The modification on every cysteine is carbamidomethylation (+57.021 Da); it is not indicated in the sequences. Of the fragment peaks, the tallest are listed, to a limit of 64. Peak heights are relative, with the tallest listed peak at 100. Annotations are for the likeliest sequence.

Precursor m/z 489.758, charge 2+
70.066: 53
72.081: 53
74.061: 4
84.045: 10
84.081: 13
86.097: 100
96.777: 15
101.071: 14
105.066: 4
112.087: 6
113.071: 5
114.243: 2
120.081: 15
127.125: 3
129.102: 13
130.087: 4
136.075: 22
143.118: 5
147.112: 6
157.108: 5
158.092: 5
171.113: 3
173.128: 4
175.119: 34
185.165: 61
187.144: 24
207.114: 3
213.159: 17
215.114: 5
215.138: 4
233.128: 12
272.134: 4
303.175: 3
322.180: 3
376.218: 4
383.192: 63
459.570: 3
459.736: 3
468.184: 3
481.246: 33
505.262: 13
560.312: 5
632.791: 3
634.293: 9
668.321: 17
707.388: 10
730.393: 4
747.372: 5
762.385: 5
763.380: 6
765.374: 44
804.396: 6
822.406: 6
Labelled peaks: 175.119 y(1) +R, 560.312 y(5), 707.388 y(6) +F, 822.406 y(7) +D, 272.134 b(2) +RD, 634.293 b(5) +FTN, 747.372 b(6) +L, 804.396 b(7) +G, 157.108 y(1)-H2O, 158.092 y(1)-NH3, 215.114 y(2)-NH3, 481.246 precursor-NH3^2, 74.061 immonium T, 86.097 immonium L/I, 112.087 immonium R-NH3, 120.081 immonium F
Best candidate: RDFTNLGR
Conf.: high, 95%
Elemental formula: C41H67N15O13 | Calculated mass: 977.5043 Da | Cleavages seen: 6 of 7

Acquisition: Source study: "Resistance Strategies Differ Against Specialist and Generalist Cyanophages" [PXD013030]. Recorded for this sample: organism: Synechococcus; treatment: cyanophage infection. Digestion of the proteins employed trypsin. Acquisition details: instrument Q Exactive, fragmentation HCD.